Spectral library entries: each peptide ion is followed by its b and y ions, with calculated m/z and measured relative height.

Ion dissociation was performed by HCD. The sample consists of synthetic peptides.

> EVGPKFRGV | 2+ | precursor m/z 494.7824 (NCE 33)
118.09/1.6 = y1
175.11/1.7 = y2
229.12/6.3 = b2
286.14/1.1 = b3
303.69/2.4 = y5^2+
352.22/27.1 = y6^2+
380.73/100.0 = y7^2+
383.19/0.2 = b4
407.73/2.0 = b7^2+
430.26/30.8 = y8^2+
436.24/23.4 = b8^2+
478.28/28.9 = y4
511.29/0.2 = b5
606.37/16.6 = y5
658.36/0.3 = b6
703.42/18.9 = y6
760.45/56.2 = y7
859.51/1.5 = y8

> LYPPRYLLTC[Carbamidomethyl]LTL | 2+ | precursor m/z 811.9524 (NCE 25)
132.10/2.1 = y1
233.15/18.9 = y2
277.15/14.3 = b2
346.23/1.8 = y3
506.26/1.8 = y4
607.31/1.8 = y5
627.36/2.1 = b5
639.34/4.4 = b10^2+
673.88/100.0 = y11^2+
695.88/2.6 = b11^2+
746.41/6.7 = b12^2+
903.51/4.7 = b7
1016.59/7.3 = b8
1117.64/9.4 = b9
1249.70/7.8 = y10
1277.67/6.9 = b10
1346.75/27.4 = y11
1390.76/10.9 = b11

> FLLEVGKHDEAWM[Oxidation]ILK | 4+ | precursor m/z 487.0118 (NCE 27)
147.11/26.3 = y1
187.14/9.4 = y3^2+
260.20/21.4 = y2
261.16/46.8 = b2
353.70/7.4 = y5^2+
373.28/19.5 = y3
390.20/13.0 = b10^3+
481.59/11.3 = y12^3+
503.29/7.6 = b4
520.32/27.5 = y4
524.60/7.3 = y13^3+
524.92/7.6 = b13^3+
562.30/100.0 = y14^3+
599.99/46.0 = y15^3+
620.32/13.7 = b11^2+
672.34/27.2 = y11^2+
706.40/23.2 = y5
713.36/24.5 = b12^2+
721.88/79.2 = y12^2+
786.40/69.0 = y13^2+
842.94/11.3 = y14^2+

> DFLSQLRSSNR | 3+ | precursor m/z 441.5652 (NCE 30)
175.12/3.1 = y1
263.10/8.4 = b2
289.16/0.2 = y2
310.17/0.8 = y5^2+
366.71/2.1 = y6^2+
376.19/0.9 = b3
376.19/0.9 = y3
430.73/3.6 = b7^2+
430.74/3.6 = y7^2+
463.22/2.8 = b4
463.23/2.8 = y4
474.25/60.4 = b8^2+
474.25/60.4 = y8^2+
530.80/100.0 = y9^2+
604.33/2.1 = y10^2+

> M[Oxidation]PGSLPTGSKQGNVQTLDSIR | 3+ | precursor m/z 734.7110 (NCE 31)
175.12/20.4 = y1
245.10/34.0 = b2
288.20/3.7 = y2
302.12/9.2 = b3
375.24/45.4 = y3
389.15/15.4 = b4
490.26/16.7 = y4
502.23/13.4 = b5
579.28/2.8 = b12^2+
603.35/17.9 = y5
679.87/7.4 = y12^2+
685.84/1.5 = b14^2+
700.33/1.2 = b7
704.39/42.4 = y6
723.39/6.4 = y13^2+
751.90/13.8 = y14^2+
757.35/1.5 = b8
802.42/9.1 = y15^2+
832.45/47.4 = y7
850.95/100.0 = y16^2+
856.94/1.9 = b17^2+
907.49/12.3 = y17^2+
931.52/19.5 = y8
951.01/6.9 = y18^2+
972.48/2.1 = b10
979.52/14.6 = y19^2+
1028.05/9.3 = y20^2+
1045.56/10.4 = y9
1102.59/45.9 = y10
1230.64/25.9 = y11
1358.74/4.4 = y12
1445.77/1.6 = y13
1502.79/3.2 = y14
1603.84/2.1 = y15
1700.89/4.1 = y16

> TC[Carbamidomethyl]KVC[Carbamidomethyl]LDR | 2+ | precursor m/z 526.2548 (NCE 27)
175.12/39.5 = y1
262.09/69.1 = b2
290.15/5.5 = y2
390.18/12.7 = b3
395.72/54.7 = y6^2+
403.23/6.4 = y3
475.73/59.2 = y7^2+
489.25/28.5 = b4
563.26/63.6 = y4
662.33/99.1 = y5
762.36/4.4 = b6
790.42/100.0 = y6
877.39/13.0 = b7
950.45/5.4 = y7

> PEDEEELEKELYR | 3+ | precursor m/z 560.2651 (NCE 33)
175.12/27.2 = y1
227.10/36.3 = b2
338.18/13.9 = y2
342.13/21.4 = b3
354.71/20.9 = y5^2+
451.27/33.2 = y3
471.17/12.7 = b4
475.77/16.1 = y7^2+
540.29/14.7 = y8^2+
580.31/70.4 = y4
600.21/18.2 = b5
604.81/18.1 = y9^2+
614.76/3.3 = b10^2+
669.33/26.3 = y10^2+
708.40/59.7 = y5
726.85/83.7 = y11^2+
729.26/32.2 = b6
791.37/100.0 = y12^2+
837.45/51.0 = y6
842.34/4.1 = b7
950.53/35.1 = y7
971.38/5.7 = b8
1079.57/11.6 = y8
1208.62/7.8 = y9